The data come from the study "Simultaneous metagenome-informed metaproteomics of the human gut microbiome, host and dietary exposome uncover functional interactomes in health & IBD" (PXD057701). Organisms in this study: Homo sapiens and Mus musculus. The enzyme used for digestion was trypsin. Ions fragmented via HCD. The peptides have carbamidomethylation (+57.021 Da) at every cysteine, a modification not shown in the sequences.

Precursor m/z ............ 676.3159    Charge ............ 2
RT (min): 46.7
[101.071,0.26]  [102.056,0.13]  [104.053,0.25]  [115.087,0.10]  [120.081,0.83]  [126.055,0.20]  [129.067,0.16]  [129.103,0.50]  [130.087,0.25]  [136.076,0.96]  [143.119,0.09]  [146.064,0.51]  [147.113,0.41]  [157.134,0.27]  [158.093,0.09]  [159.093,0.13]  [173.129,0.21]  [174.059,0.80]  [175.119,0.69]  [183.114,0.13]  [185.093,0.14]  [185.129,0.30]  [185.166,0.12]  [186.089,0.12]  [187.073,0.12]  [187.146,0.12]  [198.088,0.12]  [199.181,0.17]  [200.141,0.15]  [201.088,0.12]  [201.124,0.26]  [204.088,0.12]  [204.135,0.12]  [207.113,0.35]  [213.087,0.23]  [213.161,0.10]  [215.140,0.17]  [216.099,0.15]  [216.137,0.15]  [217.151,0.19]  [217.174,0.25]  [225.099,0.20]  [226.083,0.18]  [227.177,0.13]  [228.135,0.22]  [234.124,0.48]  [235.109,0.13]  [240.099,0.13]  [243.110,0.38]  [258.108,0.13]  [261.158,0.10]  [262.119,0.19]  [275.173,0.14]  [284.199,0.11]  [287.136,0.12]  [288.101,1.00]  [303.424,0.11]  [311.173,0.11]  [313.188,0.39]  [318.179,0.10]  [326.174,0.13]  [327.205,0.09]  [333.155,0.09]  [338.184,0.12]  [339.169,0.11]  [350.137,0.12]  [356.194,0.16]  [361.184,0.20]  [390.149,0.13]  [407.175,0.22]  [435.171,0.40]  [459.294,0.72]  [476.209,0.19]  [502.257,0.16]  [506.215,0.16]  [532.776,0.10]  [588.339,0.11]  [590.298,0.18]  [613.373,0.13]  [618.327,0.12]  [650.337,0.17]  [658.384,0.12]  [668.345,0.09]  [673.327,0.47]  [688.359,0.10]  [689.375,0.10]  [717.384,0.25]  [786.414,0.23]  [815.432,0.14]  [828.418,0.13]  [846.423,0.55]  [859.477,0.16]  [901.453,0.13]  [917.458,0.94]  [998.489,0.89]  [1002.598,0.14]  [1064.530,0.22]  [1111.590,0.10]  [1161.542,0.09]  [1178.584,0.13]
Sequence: (ac)-MNFAEEEPSKK
Confidence in the match: secure
Could also be: none in contention
Modified residues: acetylation on the N-terminus
Cleavages seen: 8 of 10
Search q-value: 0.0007
Protein: Glutamyl aminopeptidase (Enpep, P16406)
Taxon: Mus musculus
Precursor neutral mass: 1350.617 Da
Labelled peaks: immonium E 102.056; immonium M 104.053; immonium F 120.081; y1-H2O 129.103; y1-NH3 130.087; a1 146.064; y1 147.113; b1 174.059; b2 288.101; int(PSK) 313.188; int(NFA) 333.155; a3 407.175; b3 435.171; y4 459.294; b4 506.215; y9^2 532.776; y5 588.339; y6 717.384; y7-H2O 828.418; y7 846.423; y8 917.458; y9 1064.530; y10-NH3 1161.542; y10 1178.584